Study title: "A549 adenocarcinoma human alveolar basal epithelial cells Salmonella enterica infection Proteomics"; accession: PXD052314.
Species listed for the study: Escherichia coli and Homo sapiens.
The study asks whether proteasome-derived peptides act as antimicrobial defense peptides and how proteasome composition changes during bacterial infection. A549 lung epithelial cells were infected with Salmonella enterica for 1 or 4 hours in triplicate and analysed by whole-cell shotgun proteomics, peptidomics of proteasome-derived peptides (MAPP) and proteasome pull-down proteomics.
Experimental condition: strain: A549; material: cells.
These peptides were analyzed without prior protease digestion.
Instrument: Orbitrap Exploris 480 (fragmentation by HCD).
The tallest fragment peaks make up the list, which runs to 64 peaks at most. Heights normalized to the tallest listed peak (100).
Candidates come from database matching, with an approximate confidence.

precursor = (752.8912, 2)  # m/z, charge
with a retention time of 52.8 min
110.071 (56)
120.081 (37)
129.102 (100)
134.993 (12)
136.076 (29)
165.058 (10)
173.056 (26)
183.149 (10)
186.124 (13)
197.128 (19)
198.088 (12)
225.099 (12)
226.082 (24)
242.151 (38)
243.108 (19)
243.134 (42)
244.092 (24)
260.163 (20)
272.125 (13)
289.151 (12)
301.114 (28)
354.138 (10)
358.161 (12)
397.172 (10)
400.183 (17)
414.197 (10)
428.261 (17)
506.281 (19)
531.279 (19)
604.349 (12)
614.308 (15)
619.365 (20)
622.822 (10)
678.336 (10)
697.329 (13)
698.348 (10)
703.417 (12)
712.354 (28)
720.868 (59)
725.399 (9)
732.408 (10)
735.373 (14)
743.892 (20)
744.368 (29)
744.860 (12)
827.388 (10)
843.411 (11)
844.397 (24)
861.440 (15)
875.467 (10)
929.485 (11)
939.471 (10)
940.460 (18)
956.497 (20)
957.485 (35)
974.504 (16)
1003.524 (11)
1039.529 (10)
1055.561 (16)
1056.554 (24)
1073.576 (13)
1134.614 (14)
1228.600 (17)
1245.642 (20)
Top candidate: QNQGGKTFIVGDQI
Conf.: 90%
Modifications: none
Error: -0.2 ppm
Backbone bonds with an ion: 5 of 13
Organism: Homo sapiens
Measured neutral mass: 1503.768 Da
Residues the ladder does not order: Q1-N2, G4-I9, G11-D12, Q13-I14
Fragment annotation:
* 260.163 = y2
* 531.279 = y5
* 1134.614 = y11
* 243.108 = b2
* 974.504 = b9
* 1073.576 = b10
* 1245.642 = b12
* 242.151 = y2-H2O
* 243.134 = y2-NH3
* 358.161 = y3-NH3
* 414.197 = y4-H2O
* 875.467 = y8-NH3
* 225.099 = b2-H2O
* 226.082 = b2-NH3
* 354.138 = b3-NH3
* 697.329 = b7-NH3
* 843.411 = b8-H2O
* 844.397 = b8-NH3
* 956.497 = b9-H2O
* 957.485 = b9-NH3
* 1055.561 = b10-H2O
* 1056.554 = b10-NH3
* 1228.600 = b12-NH3
* 614.308 = b12-H2O++
* 678.336 = b13-H2O++
* 743.892 = precursor-H2O++
* 744.368 = precursor-NH3++
* 173.056 = internal-GD
* 186.124 = internal-GK
* 244.092 = internal-DQ
* 272.125 = internal-VGD
* 301.114 = internal-GDQ
* 400.183 = internal-VGDQ
* 120.081 = F immonium